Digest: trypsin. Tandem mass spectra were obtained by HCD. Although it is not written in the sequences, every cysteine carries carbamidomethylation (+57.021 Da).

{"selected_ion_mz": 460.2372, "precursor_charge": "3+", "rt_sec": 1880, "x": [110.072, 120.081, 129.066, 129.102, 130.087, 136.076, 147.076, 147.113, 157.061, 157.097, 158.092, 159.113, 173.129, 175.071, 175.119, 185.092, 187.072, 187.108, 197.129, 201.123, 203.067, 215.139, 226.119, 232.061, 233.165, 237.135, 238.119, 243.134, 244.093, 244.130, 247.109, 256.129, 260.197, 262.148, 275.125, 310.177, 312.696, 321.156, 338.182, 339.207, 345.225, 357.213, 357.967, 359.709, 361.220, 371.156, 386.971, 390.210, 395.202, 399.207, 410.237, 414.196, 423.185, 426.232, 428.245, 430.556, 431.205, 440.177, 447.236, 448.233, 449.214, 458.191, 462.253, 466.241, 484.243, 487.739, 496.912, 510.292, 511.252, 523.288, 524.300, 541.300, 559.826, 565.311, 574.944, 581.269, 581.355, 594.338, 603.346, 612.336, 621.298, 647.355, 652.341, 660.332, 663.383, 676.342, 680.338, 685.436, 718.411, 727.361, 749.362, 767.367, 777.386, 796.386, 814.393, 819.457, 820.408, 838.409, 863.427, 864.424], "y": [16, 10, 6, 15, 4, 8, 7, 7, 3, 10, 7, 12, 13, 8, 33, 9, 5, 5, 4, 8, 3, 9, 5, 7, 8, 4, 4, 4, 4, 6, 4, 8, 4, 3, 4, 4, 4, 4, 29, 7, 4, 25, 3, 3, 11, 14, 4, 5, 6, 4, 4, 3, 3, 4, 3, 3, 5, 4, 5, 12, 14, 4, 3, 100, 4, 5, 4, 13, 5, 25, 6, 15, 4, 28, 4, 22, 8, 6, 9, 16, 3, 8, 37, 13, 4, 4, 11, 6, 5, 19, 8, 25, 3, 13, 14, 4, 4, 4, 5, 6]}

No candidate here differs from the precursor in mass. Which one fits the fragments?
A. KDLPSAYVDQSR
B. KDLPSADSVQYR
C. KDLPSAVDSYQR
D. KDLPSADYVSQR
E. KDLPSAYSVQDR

Chosen: B (KDLPSADSVQYR). Matches among the b and y ions: 9 for A, 13 for B, 8 for C, 10 for D and 7 for E.

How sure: 0.99
Fragment ions: [(175.119, "y(1)"), (338.182, "y(2)"), (466.241, "y(3)"), (565.311, "y(4)"), (652.341, "y(5)"), (767.367, "y(6)"), (838.409, "y(7)"), (244.130, "b(2)"), (357.213, "b(3)"), (541.300, "b(5)"), (612.336, "b(6)"), (727.361, "b(7)"), (814.393, "b(8)"), (158.092, "y(1)-NH3"), (321.156, "y(2)-NH3"), (449.214, "y(3)-NH3"), (749.362, "y(6)-H2O"), (226.119, "b(2)-H2O"), (523.288, "b(5)-H2O"), (262.148, "b(5)-H2O 2+"), (796.386, "b(8)-H2O"), (448.233, "b(9)-H2O 2+"), (157.097, "internal PS-CO"), (159.113, "internal SV-CO"), (175.071, "internal DS-CO"), (185.092, "internal PS"), (187.072, "internal AD"), (187.108, "internal SV"), (203.067, "internal DS"), (238.119, "internal PSA-H2O"), (256.129, "internal PSA"), (371.156, "internal PSAD"), (458.191, "internal PSADS"), (136.076, "immonium Y")]